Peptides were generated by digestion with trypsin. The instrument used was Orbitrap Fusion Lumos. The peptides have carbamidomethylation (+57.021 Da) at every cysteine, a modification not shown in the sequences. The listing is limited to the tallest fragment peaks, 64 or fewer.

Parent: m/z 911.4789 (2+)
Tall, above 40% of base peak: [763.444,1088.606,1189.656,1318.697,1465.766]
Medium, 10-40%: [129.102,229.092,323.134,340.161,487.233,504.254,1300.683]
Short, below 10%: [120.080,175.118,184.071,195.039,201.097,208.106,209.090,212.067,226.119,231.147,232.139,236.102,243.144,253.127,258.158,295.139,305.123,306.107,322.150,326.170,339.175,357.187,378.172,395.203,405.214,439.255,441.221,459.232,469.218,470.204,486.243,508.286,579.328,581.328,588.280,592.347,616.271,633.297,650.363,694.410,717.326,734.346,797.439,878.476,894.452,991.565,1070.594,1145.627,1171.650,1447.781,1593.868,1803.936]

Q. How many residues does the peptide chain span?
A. The peptide is 16 residues long.

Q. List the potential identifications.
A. NNKFETPLDLAALYGR
Conf.: secure, 99%

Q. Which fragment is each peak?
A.
y10: 1088.606
y13: 1465.766
y12: 1318.697
y11: 1189.656
y7: 763.444
b4: 504.254
b4-NH3: 487.233
b2: 229.092
b3-NH3: 340.161
y12-H2O: 1300.683
y8: 878.476
b4-H2O: 486.243
b5: 633.297
b2-NH3: 212.067
b3: 357.187
y6: 650.363
y3: 395.203
y2: 232.139
y14^2: 797.439
y3-NH3: 378.172
y4: 508.286
y1: 175.118
y5: 579.328
PLD internal: 326.170
NK internal: 243.144
b5-NH3: 616.271
b3-H2O: 339.175
b6: 734.346
PLDLAA internal: 581.328
y14: 1593.868
y10-H2O: 1070.594
y11-H2O: 1171.650
a2: 201.097
KFE internal: 405.214
PLDL internal: 439.255
F immonium: 120.080

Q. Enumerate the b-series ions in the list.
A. b2, b3, b4, b5 and b6.

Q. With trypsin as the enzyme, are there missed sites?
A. Number missed: 1, directly after K3.